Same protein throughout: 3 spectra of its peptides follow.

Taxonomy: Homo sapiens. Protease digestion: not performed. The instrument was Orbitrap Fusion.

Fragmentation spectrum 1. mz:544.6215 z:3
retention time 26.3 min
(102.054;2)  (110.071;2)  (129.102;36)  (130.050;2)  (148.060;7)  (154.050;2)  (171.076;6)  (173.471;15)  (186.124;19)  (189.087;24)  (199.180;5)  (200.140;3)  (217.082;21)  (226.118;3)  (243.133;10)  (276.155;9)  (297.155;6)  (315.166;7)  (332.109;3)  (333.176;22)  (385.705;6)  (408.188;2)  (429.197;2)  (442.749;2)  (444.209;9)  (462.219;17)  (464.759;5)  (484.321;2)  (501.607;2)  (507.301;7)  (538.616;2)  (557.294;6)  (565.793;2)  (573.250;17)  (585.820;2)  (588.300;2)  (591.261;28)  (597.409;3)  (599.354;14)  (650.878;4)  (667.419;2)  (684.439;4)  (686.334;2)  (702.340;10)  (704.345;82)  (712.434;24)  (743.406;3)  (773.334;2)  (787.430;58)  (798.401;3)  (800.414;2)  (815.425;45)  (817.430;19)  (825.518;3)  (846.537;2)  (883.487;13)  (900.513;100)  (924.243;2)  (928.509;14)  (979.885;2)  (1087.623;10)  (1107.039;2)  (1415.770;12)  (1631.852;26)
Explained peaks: 102.054 is imm(E); 130.050 is y1-H2O; 148.060 is y1; 186.124 is int GK; 189.087 is a2; 217.082 is b2; 243.133 is int LE; 276.155 is y2; 315.166 is y3-H2O; 332.109 is b3; 333.176 is y3; 429.197 is int LEEG; 444.209 is y4-H2O; 462.219 is y4; 464.759 is b8++; 484.321 is int KKNI; 538.616 is parent-H2O+++; 573.250 is y5-H2O; 585.820 is b10++; 588.300 is b5; 591.261 is y5; 650.878 is y11++; 686.334 is y6-H2O; 702.340 is b6; 704.345 is y6; 787.430 is a7; 798.401 is b7-NH3; 815.425 is b7; 817.430 is y7; 900.513 is a8; 928.509 is b8; 1415.770 is y12; 1631.852 is parent
Proposed sequence: SEDKKNIILEEGKE
Posterior probability: 0.99

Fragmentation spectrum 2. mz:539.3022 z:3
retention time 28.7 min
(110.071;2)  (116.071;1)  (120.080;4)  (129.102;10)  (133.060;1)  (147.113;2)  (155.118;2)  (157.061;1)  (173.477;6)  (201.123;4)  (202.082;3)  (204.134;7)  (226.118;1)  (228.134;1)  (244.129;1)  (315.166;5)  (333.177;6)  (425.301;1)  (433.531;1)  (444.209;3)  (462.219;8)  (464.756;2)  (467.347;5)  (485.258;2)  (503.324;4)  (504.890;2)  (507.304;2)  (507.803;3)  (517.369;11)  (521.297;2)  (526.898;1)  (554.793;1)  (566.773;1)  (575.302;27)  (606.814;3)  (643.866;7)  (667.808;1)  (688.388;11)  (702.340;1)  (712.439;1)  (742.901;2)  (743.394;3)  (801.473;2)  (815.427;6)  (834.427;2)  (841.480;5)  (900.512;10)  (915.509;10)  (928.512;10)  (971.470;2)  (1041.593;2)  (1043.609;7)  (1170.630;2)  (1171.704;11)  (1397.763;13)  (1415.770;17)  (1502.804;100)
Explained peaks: 129.102 is y1-H2O; 147.113 is y1; 201.123 is b2; 204.134 is y2; 228.134 is int NI; 244.129 is int DK; 315.166 is y3-H2O; 333.177 is y3; 444.209 is y4-H2O; 462.219 is y4; 464.756 is b8++; 485.258 is int ILEE; 521.297 is b9++; 575.302 is y5; 643.866 is y11++; 688.388 is y6; 742.901 is y13-H2O++; 743.394 is y13-NH3++; 801.473 is y7; 815.427 is b7; 900.512 is a8; 915.509 is y8; 928.512 is b8; 1041.593 is b9; 1043.609 is y9; 1171.704 is y10; 1397.763 is y12-H2O; 1415.770 is y12; 1502.804 is y13
Proposed sequence: LSEDKKNIILEEGK
Posterior probability: 0.99

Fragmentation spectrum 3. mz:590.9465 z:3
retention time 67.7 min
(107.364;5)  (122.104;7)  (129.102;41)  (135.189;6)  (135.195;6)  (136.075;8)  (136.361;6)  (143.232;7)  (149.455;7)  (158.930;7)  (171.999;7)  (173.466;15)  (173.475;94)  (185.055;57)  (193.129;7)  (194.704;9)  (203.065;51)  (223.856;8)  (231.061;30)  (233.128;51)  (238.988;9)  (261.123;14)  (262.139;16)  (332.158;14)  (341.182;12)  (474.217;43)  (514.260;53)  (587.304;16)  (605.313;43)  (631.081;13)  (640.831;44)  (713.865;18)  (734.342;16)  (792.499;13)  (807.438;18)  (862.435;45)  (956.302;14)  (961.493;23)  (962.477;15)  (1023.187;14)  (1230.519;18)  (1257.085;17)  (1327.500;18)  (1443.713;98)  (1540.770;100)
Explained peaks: 136.075 is imm(Y); 203.065 is a2; 231.061 is b2; 233.128 is int PY-CO; 261.123 is int PY; 262.139 is y2; 332.158 is int PYA; 341.182 is int PDK; 474.217 is y4; 514.260 is y13+++; 587.304 is y5; 605.313 is y10++; 640.831 is y11++; 734.342 is y6; 862.435 is y7; 961.493 is y8; 1443.713 is y12; 1540.770 is y13
Proposed sequence: DDPYATFVKM[+15.9949]LPDKD
Posterior probability: 0.99

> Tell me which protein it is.
Cofilin-1 (CFL1, P23528).

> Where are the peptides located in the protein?
LSEDKKNIILEEGK (40-53), SEDKKNIILEEGKE (41-54), DDPYATFVKMLPDKD (65-79).

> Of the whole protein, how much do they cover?
30 of 166 amino acid residues (18%).